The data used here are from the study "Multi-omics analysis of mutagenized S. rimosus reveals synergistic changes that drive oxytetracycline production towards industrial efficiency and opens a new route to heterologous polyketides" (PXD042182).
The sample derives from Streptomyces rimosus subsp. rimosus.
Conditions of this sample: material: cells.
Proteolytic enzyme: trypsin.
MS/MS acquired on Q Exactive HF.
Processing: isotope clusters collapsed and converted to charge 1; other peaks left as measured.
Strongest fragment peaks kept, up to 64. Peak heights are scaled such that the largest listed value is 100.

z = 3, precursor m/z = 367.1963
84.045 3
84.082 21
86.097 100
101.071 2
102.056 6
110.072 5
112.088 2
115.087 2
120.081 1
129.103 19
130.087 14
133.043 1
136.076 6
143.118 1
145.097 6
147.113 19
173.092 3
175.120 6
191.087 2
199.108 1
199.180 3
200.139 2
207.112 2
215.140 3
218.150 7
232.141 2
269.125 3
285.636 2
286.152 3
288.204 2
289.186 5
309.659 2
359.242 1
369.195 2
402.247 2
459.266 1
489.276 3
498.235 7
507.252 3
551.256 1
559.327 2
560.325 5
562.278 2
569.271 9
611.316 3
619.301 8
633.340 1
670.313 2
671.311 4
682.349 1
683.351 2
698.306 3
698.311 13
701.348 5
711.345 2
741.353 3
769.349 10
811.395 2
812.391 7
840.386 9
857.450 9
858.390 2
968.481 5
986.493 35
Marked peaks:
| m/z | ion |
|---|---|
| 147.113 | y1 +K |
| 218.150 | y2 +A |
| 289.186 | y3 +A |
| 145.097 | y3++ |
| 701.348 | y7 |
| 857.450 | y8 +R |
| 986.493 | y9 +E |
| 611.316 | b5 |
| 682.349 | b6 +A |
| 811.395 | b7 +E |
| 129.103 | y1-H2O |
| 130.087 | y1-NH3 |
| 200.139 | y2-H2O |
| 968.481 | y9-H2O |
| 215.140 | a2 |
| 286.152 | int(ER) |
| 498.235 | int(ERPD) |
| 84.045 | imm(E-H2O) |
| 84.082 | imm(K-NH3) |
| 86.097 | imm(L/I) |
| 102.056 | imm(E) |
| 112.088 | imm(R-NH3) |
First choice: IERPDAEAAK (prob. 0.99)
Theoretical neutral mass: 1098.5669 Da
Matched intensity: 66%
Bond coverage: 8 of 9
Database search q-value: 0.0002
From protein: AAA ATPase forming ring-shaped complexes (arc, A0ABY3ZAC1)
Protein's organism: Streptomyces rimosus
Measured neutral mass: 1098.567 Da
Order not shown by the fragments: P4-D5